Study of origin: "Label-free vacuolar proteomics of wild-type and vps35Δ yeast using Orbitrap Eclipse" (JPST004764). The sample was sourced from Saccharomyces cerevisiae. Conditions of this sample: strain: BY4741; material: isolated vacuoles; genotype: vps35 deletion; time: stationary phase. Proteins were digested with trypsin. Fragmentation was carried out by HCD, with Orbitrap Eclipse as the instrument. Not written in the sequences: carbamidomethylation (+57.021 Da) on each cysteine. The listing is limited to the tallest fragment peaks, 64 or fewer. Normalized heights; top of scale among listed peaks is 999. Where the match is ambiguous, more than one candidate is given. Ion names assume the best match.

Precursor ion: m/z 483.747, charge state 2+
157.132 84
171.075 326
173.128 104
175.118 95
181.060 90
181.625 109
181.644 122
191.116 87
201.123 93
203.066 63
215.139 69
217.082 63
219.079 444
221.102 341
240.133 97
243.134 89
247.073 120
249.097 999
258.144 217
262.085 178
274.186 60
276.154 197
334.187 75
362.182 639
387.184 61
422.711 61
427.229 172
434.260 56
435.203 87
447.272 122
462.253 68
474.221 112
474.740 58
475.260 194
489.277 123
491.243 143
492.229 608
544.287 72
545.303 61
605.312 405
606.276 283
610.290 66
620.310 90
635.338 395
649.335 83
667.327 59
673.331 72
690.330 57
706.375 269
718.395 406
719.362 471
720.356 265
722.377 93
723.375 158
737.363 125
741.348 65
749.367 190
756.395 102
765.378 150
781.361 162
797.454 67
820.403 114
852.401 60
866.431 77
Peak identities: b2 (249.097), b3 (362.182), y4 (492.229), y6 (718.395), y5 (605.312), a2 (221.102), y2-H2O (258.144), y2 (276.154), b4 (475.260), a4 (447.272), y4-H2O (474.221), int(IS-CO) (173.128), int(IS) (201.123), a3 (334.187), b5-H2O (544.287), b6-H2O (673.331), int(SE) (217.082), y3-H2O (387.184), precursor-H2O²⁺ (474.740)
Sequence: [Gln->pyro-Glu]-QHLISEEK, probability 98%
PTMs: cyclisation to pyroglutamate on the N-terminus; Calculated mass: 965.4818 Da; Matched intensity: 44%; Backbone bonds with an ion: 4 of 7; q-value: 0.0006; Protein match: Ubiquitin-like protein MDY2 (MDY2, Q12285); Position in protein: 103-110; Taxon: Saccharomyces cerevisiae